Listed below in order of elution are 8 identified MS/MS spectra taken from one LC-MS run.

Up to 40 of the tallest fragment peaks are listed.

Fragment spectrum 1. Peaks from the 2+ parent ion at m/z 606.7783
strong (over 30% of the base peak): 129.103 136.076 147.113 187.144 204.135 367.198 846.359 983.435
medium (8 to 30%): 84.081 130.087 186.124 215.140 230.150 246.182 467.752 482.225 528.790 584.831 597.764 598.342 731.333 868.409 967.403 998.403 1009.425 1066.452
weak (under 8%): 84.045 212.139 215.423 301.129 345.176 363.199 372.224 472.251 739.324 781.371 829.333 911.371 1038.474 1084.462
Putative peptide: RSVEGSDDYGK (99%)
Assigned peaks:
m/z 129.103: y1-H2O
m/z 846.359: b8
m/z 147.113: y1
m/z 204.135: y2
m/z 136.076: imm(Y)
m/z 367.198: y3
m/z 84.081: imm(K-NH3)
m/z 130.087: y1-NH3
m/z 1066.452: b10
m/z 186.124: y2-H2O
m/z 731.333: b7
m/z 1009.425: b9
m/z 482.225: y4
m/z 472.251: b4
m/z 84.045: imm(E-H2O)
m/z 829.333: b8-NH3

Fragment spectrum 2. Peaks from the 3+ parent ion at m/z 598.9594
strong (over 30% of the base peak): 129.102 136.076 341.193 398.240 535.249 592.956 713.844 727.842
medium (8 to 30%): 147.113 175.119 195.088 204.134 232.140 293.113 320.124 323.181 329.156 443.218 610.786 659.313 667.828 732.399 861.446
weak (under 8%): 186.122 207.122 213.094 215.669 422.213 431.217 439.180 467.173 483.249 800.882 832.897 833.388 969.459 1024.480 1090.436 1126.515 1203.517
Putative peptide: GRDYRDNTELPHHGK (90%)
Assigned peaks:
m/z 727.842: b12 2+
m/z 341.193: y3
m/z 592.956: parent-H2O 3+
m/z 136.076: imm(Y)
m/z 129.102: y1-H2O
m/z 204.134: y2
m/z 329.156: b3
m/z 610.786: b10 2+
m/z 195.088: int. HG
m/z 659.313: b11 2+
m/z 147.113: y1
m/z 323.181: y3-H2O
m/z 186.122: y2-H2O

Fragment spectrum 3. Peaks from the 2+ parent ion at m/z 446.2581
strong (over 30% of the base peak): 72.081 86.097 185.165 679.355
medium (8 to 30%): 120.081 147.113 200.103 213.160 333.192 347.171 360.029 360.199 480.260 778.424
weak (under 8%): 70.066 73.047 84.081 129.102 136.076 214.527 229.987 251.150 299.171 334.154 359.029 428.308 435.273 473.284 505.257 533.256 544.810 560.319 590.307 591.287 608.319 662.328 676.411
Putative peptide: LVAQFWK (99%)
Assigned peaks:
m/z 86.097: imm(L/I)
m/z 185.165: a2
m/z 72.081: imm(V)
m/z 679.355: y5
m/z 333.192: y2
m/z 213.160: b2
m/z 200.103: int. AQ
m/z 347.171: int. AQF
m/z 480.260: y3
m/z 120.081: imm(F)
m/z 147.113: y1
m/z 778.424: y6
m/z 334.154: int. FW
m/z 129.102: y1-H2O
m/z 299.171: int. VAQ
m/z 591.287: y4-NH3
m/z 84.081: imm(K-NH3)
m/z 608.319: y4
m/z 590.307: y4-H2O
m/z 662.328: y5-NH3
Another precursor seems to contribute: ALIHLAGVSLGQR, 3+, precursor 445.60. Ions: y3 360.199, b4 435.273, y4 473.284, y5 560.319, b7 676.411

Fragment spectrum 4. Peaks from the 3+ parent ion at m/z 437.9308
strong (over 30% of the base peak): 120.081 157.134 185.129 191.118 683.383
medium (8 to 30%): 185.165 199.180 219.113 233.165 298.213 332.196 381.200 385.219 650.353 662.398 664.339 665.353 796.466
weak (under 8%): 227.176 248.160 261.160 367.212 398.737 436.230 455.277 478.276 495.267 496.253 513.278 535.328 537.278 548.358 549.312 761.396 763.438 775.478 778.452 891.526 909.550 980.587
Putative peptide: AFLALLGLQHTK (99%)
Assigned peaks:
m/z 120.081: imm(F)
m/z 191.118: a2
m/z 185.129: int. LA
m/z 683.383: y6
m/z 157.134: int. LA-CO
m/z 219.113: b2
m/z 796.466: y7
m/z 199.180: int. LL-CO
m/z 298.213: int. LAL
m/z 385.219: y3
m/z 233.165: int. FL-CO
m/z 332.196: b3
m/z 398.737: y7 2+
m/z 909.550: y8
m/z 227.176: int. LL
m/z 261.160: int. FL
m/z 248.160: y2
m/z 513.278: y4
m/z 367.212: y3-H2O
m/z 455.277: y8 2+
m/z 778.452: y7-H2O
m/z 980.587: y9
m/z 496.253: y4-NH3
m/z 495.267: y4-H2O
m/z 436.230: int. GLQH

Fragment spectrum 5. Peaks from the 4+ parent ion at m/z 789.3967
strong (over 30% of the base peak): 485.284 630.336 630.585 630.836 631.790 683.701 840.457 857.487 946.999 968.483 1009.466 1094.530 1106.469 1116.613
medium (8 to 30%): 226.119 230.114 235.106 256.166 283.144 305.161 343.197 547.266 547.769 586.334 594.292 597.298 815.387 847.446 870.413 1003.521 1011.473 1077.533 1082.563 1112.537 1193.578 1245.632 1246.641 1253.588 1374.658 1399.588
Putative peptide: SFGTEDRPTDRPAPPREEIYEYIIFR (90%)
Assigned peaks:
m/z 946.999: y15 2+
m/z 683.701: y16 3+
m/z 631.790: b11 2+
m/z 1106.469: b10
m/z 840.457: y6
m/z 1116.613: y8
m/z 1011.473: b18-NH3 2+
m/z 1003.521: y7
m/z 815.387: b21 3+
m/z 1082.563: y17 2+
m/z 235.106: b2
m/z 1246.641: y9 iso1
m/z 305.161: y2-NH3
m/z 1245.632: y9
m/z 594.292: b16 3+

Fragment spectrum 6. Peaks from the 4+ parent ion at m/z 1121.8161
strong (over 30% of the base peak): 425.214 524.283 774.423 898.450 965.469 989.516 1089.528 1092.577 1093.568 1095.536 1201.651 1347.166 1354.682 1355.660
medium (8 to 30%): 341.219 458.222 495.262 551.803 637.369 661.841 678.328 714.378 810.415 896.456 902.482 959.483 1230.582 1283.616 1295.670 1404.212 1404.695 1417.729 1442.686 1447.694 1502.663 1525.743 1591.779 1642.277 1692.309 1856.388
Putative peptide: VLLMELEEARGNHVIRDEEVSSADISSSSEVISQHLVSYR (90%)
Assigned peaks:
m/z 989.516: y8
m/z 1347.166: b24 2+
m/z 425.214: y3
m/z 774.423: y6
m/z 898.450: b24 3+
m/z 1201.651: y10
m/z 524.283: y4
m/z 1642.277: b30 2+
m/z 637.369: y5
m/z 902.482: y7
m/z 1417.729: y12
m/z 495.262: y8 2+
m/z 551.803: y9 2+
m/z 896.456: y16 2+
m/z 1525.743: b28-NH3 2+
m/z 1591.779: y14

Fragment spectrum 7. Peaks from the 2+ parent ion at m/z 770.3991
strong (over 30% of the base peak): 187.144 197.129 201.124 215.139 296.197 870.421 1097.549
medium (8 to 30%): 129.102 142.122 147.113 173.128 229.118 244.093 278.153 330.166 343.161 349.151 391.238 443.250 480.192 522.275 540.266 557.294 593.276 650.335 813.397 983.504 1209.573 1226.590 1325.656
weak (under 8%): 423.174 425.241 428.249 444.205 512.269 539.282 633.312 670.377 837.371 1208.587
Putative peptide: LTVENIGYQMLMK (99%)
Assigned peaks:
m/z 870.421: y7
m/z 197.129: b2-H2O
m/z 215.139: b2
m/z 296.197: b3-H2O
m/z 187.144: a2
m/z 201.124: int. TV
m/z 1097.549: y9
m/z 1226.590: y10
m/z 522.275: y4
m/z 983.504: y8
m/z 278.153: y2
m/z 343.161: int. VEN
m/z 229.118: int. VE
m/z 173.128: int. TV-CO
m/z 147.113: y1
m/z 391.238: y3
m/z 129.102: y1-H2O
m/z 349.151: int. GYQ
m/z 1325.656: y11
m/z 813.397: y6
m/z 650.335: y5
m/z 480.192: int. GYQM
m/z 244.093: int. EN
m/z 540.266: b5-NH3
m/z 557.294: b5
m/z 443.250: b4
m/z 1209.573: y10-NH3
m/z 330.166: int. TVE
m/z 539.282: b5-H2O
m/z 425.241: b4-H2O
m/z 633.312: y5-NH3
m/z 1208.587: y10-H2O
m/z 670.377: b6

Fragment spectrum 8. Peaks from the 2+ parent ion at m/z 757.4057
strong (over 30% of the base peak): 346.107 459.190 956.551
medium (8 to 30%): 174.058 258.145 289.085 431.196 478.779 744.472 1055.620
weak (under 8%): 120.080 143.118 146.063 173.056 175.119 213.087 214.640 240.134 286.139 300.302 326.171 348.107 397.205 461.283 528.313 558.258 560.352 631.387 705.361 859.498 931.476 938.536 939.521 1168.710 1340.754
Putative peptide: [Acetyl]-MDGIVPDIAVGTKR (99%)
Assigned peaks:
m/z 956.551: y9
m/z 346.107: b3
m/z 459.190: b4
m/z 1055.620: y10
m/z 431.196: a4
m/z 289.085: b2
m/z 478.779: y9 2+
m/z 744.472: y7
m/z 174.058: b1
m/z 258.145: int. VGT
m/z 631.387: y6
m/z 528.313: y10 2+
m/z 286.139: int. DGI
m/z 461.283: y4
m/z 175.119: y1
m/z 859.498: y8
m/z 240.134: int. VGT-H2O
m/z 146.063: a1
m/z 560.352: y5
m/z 173.056: int. DG
m/z 558.258: b5
m/z 213.087: int. PD
m/z 397.205: int. PDIA
m/z 939.521: y9-NH3
m/z 326.171: int. PDI
m/z 938.536: y9-H2O
m/z 1340.754: y13
m/z 1168.710: y11

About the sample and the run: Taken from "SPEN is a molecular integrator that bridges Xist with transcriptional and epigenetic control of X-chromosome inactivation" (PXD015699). Sample organism: Mus musculus. Experimental condition: material: nuclear extract; extract: GFP-trap immunoprecipitate. Proteins were digested with trypsin. Tandem mass spectra were obtained on Q Exactive HF-X by means of HCD fragmentation.